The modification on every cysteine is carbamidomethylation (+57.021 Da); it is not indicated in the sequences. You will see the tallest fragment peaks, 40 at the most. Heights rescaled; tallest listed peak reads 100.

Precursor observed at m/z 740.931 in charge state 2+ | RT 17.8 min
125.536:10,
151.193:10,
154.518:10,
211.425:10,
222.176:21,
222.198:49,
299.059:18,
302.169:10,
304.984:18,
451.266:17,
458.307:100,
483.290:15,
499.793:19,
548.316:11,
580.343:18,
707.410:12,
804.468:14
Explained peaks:
- b8²⁺, 451.266
- y5, 483.290
- b9²⁺, 499.793
- b10²⁺, 548.316
- y6, 580.343
- b6, 707.410
- b7, 804.468
Best hit: RPEKPVPPPPPAAK, 90%
PTMs: none
Molecular formula: C69H113N19O17
Explained intensity: 29%
Backbone bonds with an ion: 5 of 13
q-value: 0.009
Organism: Mus musculus
Order not shown by the fragments: R1-V6, P11-K14

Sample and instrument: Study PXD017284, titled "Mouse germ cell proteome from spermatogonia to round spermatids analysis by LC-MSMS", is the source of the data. Sample organism: Mus musculus. Digest: trypsin. The mass spectrometer used was Q Exactive HF, with HCD as the fragmentation method.